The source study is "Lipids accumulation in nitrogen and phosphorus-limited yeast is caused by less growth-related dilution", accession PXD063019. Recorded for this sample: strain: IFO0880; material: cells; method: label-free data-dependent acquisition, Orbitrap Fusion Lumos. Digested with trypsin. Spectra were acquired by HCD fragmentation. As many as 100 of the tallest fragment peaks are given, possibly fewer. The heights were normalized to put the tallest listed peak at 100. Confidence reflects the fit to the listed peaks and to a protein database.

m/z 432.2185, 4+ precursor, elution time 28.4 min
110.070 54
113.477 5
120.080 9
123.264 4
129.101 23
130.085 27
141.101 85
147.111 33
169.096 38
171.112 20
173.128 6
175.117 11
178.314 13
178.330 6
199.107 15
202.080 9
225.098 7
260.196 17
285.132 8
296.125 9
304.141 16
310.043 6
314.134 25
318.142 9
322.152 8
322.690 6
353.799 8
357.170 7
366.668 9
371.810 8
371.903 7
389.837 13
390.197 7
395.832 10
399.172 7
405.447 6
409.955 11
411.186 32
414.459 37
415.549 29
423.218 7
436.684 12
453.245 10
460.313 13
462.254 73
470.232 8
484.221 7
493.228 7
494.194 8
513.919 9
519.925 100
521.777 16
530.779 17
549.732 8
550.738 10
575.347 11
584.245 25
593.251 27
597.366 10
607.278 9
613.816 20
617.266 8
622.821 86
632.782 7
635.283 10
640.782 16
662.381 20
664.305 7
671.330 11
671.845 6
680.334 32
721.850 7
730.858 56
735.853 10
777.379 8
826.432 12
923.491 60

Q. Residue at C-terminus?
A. K, lysine.

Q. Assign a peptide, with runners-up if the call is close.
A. APPTDPSHPNDHSLIK
Estimated confidence: firm

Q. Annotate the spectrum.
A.
m/z 110.070: imm H
m/z 129.101: y1-H2O+
m/z 130.085: y1-NH3+
m/z 141.101: a2+
m/z 147.111: y1+
m/z 169.096: b2+
m/z 171.112: internal PT-CO
m/z 199.107: internal PT
m/z 225.098: internal SH
m/z 260.196: y2+
m/z 296.125: internal PTD-H2O
m/z 304.141: internal PSH-H2O
m/z 314.134: internal PTD
m/z 322.152: internal PSH
m/z 390.197: y14++++
m/z 411.186: internal PPTD
m/z 414.459: y15++++
m/z 415.549: y11+++
m/z 453.245: y8-H2O++
m/z 460.313: y4+
m/z 462.254: y8++
m/z 519.925: y14+++
m/z 521.777: y9-H2O++
m/z 530.779: y9++
m/z 597.366: y5+
m/z 613.816: y11-H2O++
m/z 622.821: y11++
m/z 664.305: internal PNDHSL
m/z 671.330: y12-H2O++
m/z 680.334: y12++
m/z 721.850: y13-H2O++
m/z 730.858: y13++
m/z 826.432: y7+
m/z 923.491: y8+